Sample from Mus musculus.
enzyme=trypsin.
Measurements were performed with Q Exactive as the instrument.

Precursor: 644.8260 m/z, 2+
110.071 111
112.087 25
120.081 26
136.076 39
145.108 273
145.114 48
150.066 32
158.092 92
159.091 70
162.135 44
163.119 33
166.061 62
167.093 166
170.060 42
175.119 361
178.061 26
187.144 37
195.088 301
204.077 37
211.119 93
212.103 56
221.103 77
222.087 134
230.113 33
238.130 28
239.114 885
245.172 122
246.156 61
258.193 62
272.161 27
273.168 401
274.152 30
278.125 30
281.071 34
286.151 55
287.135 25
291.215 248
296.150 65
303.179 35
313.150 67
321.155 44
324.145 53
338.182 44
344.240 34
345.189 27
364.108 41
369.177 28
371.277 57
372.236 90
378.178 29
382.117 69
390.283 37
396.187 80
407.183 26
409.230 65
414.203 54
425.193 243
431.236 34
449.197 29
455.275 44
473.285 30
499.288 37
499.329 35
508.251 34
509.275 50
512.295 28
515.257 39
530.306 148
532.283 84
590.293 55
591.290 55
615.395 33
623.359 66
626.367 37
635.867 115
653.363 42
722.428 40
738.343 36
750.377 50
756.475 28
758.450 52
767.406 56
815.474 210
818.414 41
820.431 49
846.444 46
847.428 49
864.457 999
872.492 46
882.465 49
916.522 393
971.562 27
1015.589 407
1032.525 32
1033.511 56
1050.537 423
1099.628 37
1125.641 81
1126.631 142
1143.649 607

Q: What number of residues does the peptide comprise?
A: 10 amino acid residues.

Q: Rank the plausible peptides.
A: THWPNTTIYR (confidence 99%)

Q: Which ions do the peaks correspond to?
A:
| m/z | ion |
|---|---|
| 110.071 | immonium H |
| 112.087 | immonium R-17 |
| 136.076 | immonium Y |
| 158.092 | y1-17 |
| 159.091 | immonium W |
| 175.119 | y1 |
| 211.119 | a2 |
| 221.103 | b2-18 |
| 239.114 | b2 |
| 313.150 | int PNT |
| 321.155 | y2-17 |
| 338.182 | y2 |
| 407.183 | b3-18 |
| 425.193 | b3 |
| 653.363 | y5 |
| 750.377 | y6-17 |
| 767.406 | y6 |
| 846.444 | y7-18 |
| 847.428 | y7-17 |
| 864.457 | y7 |
| 1032.525 | y8-18 |
| 1033.511 | y8-17 |
| 1050.537 | y8 |

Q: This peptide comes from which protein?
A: Ciliary microtubule inner protein 2A (Cimip2a, Q9D4K5), residues 268 to 277.

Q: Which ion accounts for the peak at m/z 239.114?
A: m/z: 239.114 | Ion: b2 | Description: the first 2 residues (TH), charge 1+

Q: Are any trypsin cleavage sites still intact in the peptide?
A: None.

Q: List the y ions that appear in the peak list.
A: y1, y2, y5, y6, y7 and y8.